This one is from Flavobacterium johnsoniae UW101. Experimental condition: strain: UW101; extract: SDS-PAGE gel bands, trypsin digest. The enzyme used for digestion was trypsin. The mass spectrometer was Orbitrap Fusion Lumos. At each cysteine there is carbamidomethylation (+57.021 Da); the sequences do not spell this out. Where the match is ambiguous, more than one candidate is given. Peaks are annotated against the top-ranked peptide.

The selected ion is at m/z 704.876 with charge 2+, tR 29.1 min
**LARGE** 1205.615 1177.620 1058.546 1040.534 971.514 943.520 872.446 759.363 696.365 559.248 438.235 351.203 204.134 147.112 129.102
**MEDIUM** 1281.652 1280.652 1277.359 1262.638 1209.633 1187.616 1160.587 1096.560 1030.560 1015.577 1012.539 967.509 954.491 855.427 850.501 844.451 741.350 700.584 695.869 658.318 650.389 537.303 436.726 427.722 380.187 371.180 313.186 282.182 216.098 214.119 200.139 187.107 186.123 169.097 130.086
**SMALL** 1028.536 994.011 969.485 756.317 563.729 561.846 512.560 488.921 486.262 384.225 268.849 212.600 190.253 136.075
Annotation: [(129.102, "y1-H2O+"), (130.086, "y1-NH3+"), (147.112, "y1+"), (186.123, "y2-H2O+"), (187.107, "y2-NH3+"), (204.134, "y2+"), (351.203, "y3+"), (371.180, "b7-H2O++"), (380.187, "b7++"), (427.722, "b8-H2O++"), (436.726, "b8++"), (438.235, "y4+"), (486.262, "b9++"), (537.303, "y5+"), (559.248, "b5+"), (650.389, "y6+"), (658.318, "b6+"), (695.869, "precursor-H2O++"), (696.365, "precursor-NH3++"), (741.350, "b7-H2O+"), (759.363, "b7+"), (844.451, "a8+"), (850.501, "y8+"), (855.427, "b8-NH3+"), (872.446, "b8+"), (943.520, "a9+"), (954.491, "b9-NH3+"), (971.514, "b9+"), (1040.534, "b10-H2O+"), (1058.546, "b10+"), (1177.620, "a11+"), (1187.616, "b11-H2O+"), (1205.615, "b11+"), (1262.638, "b12+")]
Peptide call: REGTDVTIVSFGK
Assignment confidence: firm, 99%
Modifications: none
Calculated monoisotopic mass: 1407.7358 Da
Bonds covered: 8 of 12
Protein match: Transketolase, central region (Fjoh_1475, A5FJW2)
Position in protein: 199-211
Species: Flavobacterium johnsoniae
Order taken from the database: R1-D5